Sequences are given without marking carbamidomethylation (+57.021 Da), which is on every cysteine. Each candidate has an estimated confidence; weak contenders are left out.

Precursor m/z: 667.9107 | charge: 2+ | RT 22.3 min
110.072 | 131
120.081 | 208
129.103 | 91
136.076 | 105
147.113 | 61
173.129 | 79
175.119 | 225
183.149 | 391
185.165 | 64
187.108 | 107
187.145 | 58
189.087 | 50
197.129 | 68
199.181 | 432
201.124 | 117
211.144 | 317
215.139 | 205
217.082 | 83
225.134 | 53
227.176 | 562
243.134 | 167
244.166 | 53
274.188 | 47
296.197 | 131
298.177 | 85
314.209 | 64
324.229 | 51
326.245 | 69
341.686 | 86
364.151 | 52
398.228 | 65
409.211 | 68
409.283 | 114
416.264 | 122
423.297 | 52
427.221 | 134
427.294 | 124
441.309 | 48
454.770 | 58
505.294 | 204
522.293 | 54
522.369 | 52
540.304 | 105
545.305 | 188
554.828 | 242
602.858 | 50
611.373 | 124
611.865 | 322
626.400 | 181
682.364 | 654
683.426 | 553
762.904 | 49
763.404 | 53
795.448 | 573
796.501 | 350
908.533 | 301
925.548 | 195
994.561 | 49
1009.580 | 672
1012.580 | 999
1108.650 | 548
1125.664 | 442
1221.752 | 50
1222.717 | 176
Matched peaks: y1 +R = 175.119 | y3 +LQ = 416.264 | y4 +E = 545.305 | y5 +H = 682.364 | y5^2 = 341.686 | y6 +L = 795.448 | y6^2 = 398.228 | y7 +L = 908.533 | y7^2 = 454.770 | y8 +T = 1009.580 | y8^2 = 505.294 | y9 +V = 1108.650 | y9^2 = 554.828 | y10^2 +L = 611.373 | b2 +IL = 227.176 | b3 +V = 326.245 | b4 +T = 427.294 | y10-NH3^2 = 602.858 | b4-H2O = 409.283 | b5-H2O = 522.369 | a2 = 199.181 | internal-VT-CO = 173.129 | internal-TL-CO = 187.145 | internal-TL-H2O = 197.129 | internal-VT = 201.124 | internal-TL = 215.139 | internal-EL = 243.134 | internal-LVT-H2O = 296.197 | internal-LVT = 314.209 | imm(H) = 110.072
Peptide: ILVTLLHELQR
Probability correct: 0.50
Other possibilities: ILVTLIHELQR 0.50
These differ only by I and L, which have the same mass.
Neutral mass: 1333.807 Da

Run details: Organism: Vibrio cholerae O1 biovar El Tor str. N16961. Sample details: strain: N16961; material: membrane fraction; fraction: gel band 10. Cleavage enzyme: trypsin. Source instrument: Orbitrap Fusion Lumos.